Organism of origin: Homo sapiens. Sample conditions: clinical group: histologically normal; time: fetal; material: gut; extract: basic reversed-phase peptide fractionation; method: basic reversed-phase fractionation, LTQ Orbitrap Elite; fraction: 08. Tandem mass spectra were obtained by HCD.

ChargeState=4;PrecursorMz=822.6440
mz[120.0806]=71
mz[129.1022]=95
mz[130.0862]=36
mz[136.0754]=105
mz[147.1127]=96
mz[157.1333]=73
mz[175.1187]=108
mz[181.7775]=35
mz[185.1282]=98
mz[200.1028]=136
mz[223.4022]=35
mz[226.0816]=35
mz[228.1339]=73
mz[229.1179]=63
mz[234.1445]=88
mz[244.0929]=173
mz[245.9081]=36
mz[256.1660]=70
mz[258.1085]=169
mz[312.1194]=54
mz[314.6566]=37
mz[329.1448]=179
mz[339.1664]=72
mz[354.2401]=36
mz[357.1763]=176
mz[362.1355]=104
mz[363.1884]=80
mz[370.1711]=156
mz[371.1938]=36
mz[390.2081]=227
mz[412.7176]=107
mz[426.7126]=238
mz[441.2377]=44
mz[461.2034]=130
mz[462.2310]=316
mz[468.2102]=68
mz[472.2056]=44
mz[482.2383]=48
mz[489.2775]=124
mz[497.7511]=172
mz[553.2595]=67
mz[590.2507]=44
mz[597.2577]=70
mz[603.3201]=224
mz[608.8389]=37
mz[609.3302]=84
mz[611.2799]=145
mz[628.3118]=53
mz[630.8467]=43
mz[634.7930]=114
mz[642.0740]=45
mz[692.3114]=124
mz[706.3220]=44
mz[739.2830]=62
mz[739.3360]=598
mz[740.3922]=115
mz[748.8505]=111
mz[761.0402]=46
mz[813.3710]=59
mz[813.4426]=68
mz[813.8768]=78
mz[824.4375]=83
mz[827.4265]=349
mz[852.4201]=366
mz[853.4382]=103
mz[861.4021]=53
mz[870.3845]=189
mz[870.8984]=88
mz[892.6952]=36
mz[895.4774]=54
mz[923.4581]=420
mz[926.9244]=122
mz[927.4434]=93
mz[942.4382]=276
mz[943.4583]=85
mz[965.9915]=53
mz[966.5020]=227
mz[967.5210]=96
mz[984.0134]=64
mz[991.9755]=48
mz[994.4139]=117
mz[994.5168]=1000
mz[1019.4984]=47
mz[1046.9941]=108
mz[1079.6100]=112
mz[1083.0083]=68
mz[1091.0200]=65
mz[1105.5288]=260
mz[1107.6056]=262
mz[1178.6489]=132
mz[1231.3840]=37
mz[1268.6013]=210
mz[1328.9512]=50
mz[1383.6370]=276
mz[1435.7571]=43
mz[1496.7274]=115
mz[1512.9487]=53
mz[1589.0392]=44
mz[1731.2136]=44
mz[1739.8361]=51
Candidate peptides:
* (-17.03)-QDRVEQIAAIAQELNELDYYDSHNVNTR (confidence 0.99)
Calculated monoisotopic mass: 3286.5491 Da
Matched intensity: 45%
Species: Homo sapiens
Precursor neutral mass: 3286.547 Da
Residues whose order the peaks leave open: Q1-V4, I10-E13, N26-T27
Peaks accounted for: 175.12 = y1; 390.21 = y3; 489.28 = y4; 603.32 = y5; 740.39 = y6; 827.43 = y7; 942.44 = y8; 553.26 = y9++; 634.79 = y10++; 692.31 = y11++; 748.85 = y12++; 813.37 = y13++; 870.38 = y14++; 926.92 = y15++; 482.24 = b4; 611.28 = b5; 739.34 = b6; 370.17 = b6++; 852.42 = b7; 426.71 = b7++; 923.46 = b8; 462.23 = b8++; 497.75 = b9++; 256.17 = int(IAA); 329.14 = int(AQE); 339.17 = int(VEQ-H2O); 357.18 = int(VEQ); 371.19 = int(EQI); 472.21 = int(NELD); 136.08 = imm Y; 813.88 = y13++ 13C